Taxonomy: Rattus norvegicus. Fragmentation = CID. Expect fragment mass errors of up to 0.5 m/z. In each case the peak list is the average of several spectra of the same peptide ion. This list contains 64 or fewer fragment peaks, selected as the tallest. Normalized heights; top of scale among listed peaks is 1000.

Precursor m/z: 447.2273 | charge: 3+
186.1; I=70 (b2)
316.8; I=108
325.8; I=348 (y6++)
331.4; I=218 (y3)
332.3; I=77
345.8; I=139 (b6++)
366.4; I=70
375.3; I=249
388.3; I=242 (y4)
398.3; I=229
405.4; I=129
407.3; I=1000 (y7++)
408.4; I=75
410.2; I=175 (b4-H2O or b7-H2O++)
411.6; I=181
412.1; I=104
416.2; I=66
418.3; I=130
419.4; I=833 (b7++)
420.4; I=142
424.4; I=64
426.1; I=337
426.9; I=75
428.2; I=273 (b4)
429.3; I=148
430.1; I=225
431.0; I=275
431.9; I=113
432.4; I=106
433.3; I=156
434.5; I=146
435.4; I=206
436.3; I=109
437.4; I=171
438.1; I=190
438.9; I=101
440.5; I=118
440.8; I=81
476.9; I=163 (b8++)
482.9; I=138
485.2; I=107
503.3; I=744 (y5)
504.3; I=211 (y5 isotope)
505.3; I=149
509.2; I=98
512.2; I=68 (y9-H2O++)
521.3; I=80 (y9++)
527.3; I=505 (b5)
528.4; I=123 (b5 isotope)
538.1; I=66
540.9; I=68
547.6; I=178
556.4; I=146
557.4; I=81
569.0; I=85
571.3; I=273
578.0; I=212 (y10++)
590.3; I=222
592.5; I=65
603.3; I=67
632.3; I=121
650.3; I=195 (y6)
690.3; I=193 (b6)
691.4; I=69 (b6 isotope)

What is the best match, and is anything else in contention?
GKIEVYM[Oxidation]DGGVR, 0.99

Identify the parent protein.
2-Hydroxyacid oxidase 2 (Hao2, Q07523), residues 272 to 283.

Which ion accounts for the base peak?
The ion y7++ accounts for m/z 407.3: the last 7 residues (YMDGGVR), charge 2+.

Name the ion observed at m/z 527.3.
The peak at m/z 527.3 comes from b5, that is, the first 5 residues (GKIEV), charge 1+.

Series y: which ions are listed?
y3, y4, y5, y6, y7, y9 and y10.